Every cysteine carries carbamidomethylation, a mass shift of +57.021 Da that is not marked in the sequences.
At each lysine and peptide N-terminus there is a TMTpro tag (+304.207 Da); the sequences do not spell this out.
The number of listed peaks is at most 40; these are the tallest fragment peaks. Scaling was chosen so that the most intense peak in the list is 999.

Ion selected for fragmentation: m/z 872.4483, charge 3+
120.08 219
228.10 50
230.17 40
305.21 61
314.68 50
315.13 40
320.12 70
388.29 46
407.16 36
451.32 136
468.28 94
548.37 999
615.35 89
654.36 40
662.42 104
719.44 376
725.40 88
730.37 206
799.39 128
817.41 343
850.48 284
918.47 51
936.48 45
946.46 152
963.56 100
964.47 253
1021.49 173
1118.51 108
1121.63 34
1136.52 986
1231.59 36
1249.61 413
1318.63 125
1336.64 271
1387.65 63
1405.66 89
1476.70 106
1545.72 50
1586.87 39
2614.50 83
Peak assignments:
- 451.32: y1
- 548.37: y2
- 662.42: y3
- 719.44: y4
- 850.48: y5
- 963.56: y6
- 1121.63: y8
- 468.28: b1
- 615.35: b2
- 730.37: b3
- 817.41: b4
- 964.47: b5
- 1021.49: b6
- 1136.52: b7
- 1249.61: b8
- 1336.64: b9
- 799.39: b4-H2O
- 946.46: b5-H2O
- 1118.51: b7-H2O
- 1231.59: b8-H2O
- 1318.63: b9-H2O
- 1405.66: b10-H2O
- 1476.70: b11-H2O
- 936.48: a5
- 320.12: FGD internal
- 407.16: DSFG internal
- 120.08: imm F
- 305.21: tag ion
Likeliest peptide: YFDSFGDLSSASAIMGNPK
Estimated confidence: 99%
Precursor error: -0.1 ppm | Explained intensity: 90% | Bond coverage: 16 of 18 | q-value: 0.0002 | Measured neutral mass: 2614.323 Da | Residues the ladder does not order: S10-A11, S12-A13

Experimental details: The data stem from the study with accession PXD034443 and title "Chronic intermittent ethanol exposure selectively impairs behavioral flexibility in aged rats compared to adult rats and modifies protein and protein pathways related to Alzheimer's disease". The analysed material came from Rattus norvegicus. Experimental condition: material: hippocampus; time: aged (70 weeks old at start); tmt mix: ethanol gavage and water gavage rats; fraction: 16. Proteolysis: trypsin. For these measurements the instrument was Q Exactive HF.